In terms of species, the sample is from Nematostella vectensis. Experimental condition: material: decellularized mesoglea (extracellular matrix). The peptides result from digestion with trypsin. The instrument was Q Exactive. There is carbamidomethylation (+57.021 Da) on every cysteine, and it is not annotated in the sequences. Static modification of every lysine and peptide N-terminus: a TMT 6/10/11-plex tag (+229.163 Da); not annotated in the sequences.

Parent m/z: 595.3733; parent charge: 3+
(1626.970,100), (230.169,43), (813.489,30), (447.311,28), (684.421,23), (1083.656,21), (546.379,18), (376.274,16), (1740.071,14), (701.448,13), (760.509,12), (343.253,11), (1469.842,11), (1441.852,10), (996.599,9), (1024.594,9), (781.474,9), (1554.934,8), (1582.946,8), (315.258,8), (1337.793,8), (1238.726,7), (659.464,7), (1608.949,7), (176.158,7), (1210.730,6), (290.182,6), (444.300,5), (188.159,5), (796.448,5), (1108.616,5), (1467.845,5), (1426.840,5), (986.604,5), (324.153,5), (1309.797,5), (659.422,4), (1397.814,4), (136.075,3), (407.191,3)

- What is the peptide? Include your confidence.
  ITTRPPETLVAK (almost certain)

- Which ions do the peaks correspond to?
  intact tag 230.169, a1 315.258, int. PPE 324.153, b1 343.253, y1 376.274, b2 444.300, y2 447.311, y3 546.379, y4 659.464, b4-NH3 684.421, b4 701.448, y5 760.509, b5-NH3 781.474, y7 986.604, a7 996.599, b7 1024.594, y8 1083.656, b8-NH3 1108.616, a9 1210.730, b9 1238.726, a10 1309.797, b10 1337.793, y11 1441.852

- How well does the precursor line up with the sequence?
  That is an error of +0.4 ppm, since the calculated m/z is 595.3730.

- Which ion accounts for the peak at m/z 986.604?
  m/z 986.604 represents y7, namely the last 7 residues (PETLVAK), charge 1+.